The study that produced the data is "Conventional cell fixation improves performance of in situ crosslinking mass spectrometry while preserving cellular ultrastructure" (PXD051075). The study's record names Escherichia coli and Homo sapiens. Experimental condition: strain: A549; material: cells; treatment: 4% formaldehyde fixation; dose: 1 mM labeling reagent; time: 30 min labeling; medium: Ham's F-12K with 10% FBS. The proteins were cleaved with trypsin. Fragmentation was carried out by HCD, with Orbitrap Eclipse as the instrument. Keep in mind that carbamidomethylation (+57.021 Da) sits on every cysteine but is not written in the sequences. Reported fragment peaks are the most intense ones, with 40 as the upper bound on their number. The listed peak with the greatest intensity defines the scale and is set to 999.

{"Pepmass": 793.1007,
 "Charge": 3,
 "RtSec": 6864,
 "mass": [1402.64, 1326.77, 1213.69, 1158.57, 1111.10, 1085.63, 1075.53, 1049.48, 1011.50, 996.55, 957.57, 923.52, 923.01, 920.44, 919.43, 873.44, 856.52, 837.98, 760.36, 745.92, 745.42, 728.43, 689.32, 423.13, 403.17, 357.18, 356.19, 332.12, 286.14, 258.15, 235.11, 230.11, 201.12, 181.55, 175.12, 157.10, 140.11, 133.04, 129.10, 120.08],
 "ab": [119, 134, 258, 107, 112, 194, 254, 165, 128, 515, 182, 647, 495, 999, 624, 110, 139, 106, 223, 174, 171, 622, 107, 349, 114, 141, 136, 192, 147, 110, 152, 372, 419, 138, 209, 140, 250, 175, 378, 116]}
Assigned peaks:
m/z 120.08: imm. F
m/z 129.10: a2
m/z 157.10: b2
m/z 175.12: y1
m/z 258.15: b3
m/z 356.19: int. GNK(+56.03)
m/z 728.43: y6
m/z 745.42: y12^2
m/z 745.92: y12^2+i
m/z 856.52: y7
m/z 923.01: y15^2
m/z 923.52: y15^2+i
m/z 957.57: y8
m/z 996.55: y16^2
m/z 1085.63: y9
m/z 1111.10: y18^2
m/z 1213.69: y10
m/z 1326.77: y11
Ranking:
1. GVTQFGNK(+56.03)YIQQTKPLTLER [fair, 80%]